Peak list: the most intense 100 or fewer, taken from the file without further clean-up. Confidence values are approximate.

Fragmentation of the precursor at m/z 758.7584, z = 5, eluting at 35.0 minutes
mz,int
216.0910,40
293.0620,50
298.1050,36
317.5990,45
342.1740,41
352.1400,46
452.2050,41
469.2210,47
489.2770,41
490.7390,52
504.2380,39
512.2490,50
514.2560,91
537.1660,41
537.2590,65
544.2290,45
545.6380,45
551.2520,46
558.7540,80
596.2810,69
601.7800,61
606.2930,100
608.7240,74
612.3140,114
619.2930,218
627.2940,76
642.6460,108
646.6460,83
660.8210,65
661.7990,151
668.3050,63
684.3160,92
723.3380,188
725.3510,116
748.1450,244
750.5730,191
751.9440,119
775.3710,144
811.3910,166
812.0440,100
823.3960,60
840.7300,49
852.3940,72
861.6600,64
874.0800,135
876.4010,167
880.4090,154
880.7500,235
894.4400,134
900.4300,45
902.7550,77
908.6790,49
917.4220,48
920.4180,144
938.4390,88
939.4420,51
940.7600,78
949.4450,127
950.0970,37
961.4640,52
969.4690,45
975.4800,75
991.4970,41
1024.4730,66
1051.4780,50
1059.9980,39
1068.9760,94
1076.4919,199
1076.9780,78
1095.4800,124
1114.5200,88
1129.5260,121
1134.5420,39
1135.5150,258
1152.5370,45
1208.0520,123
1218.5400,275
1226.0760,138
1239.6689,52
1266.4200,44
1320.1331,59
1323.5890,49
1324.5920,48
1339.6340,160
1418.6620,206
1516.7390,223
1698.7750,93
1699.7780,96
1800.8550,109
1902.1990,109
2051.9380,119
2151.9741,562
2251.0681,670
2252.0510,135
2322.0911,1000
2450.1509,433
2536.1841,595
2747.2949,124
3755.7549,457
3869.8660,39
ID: GTEIHGQGR[Deamidated]SQTSQAVTGGHTQIQAGSHTETVEQDR [0.40]; else something else [0.60]
Precursor neutral mass: 3788.756 Da
Identified fragments:
- b(9)++, 469.2210
- b(10)-NH3++, 504.2380
- b(12)++, 627.2940
- b(13)-H2O++, 661.7990
- y(19)+++, 684.3160
- b(7), 723.3380
- b(16)-NH3++, 811.3910
- y(7), 876.4010
- y(16)++, 900.4300
- b(9)-NH3, 920.4180
- b(28)+++, 938.4390
- b(10), 1024.4730
- y(20)++, 1076.4919
- y(9), 1114.5200
- b(11)-H2O, 1134.5420
- b(11)-NH3, 1135.5150
- b(11), 1152.5370
- b(13)-NH3, 1323.5890
- b(13)-NH3 isotope, 1324.5920
- y(27)-NH3++, 1418.6620
- y(15), 1698.7750
- y(15) isotope, 1699.7780
- y(20), 2151.9741
- y(21), 2251.0681
- y(22), 2322.0911
- y(23), 2450.1509

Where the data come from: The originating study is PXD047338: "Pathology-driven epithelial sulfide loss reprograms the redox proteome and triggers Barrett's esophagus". Sample source (organism): Homo sapiens. Experimental condition: material: esophageal biopsy. Proteins were subjected to digestion with trypsin. Data acquired on timsTOF Pro 2.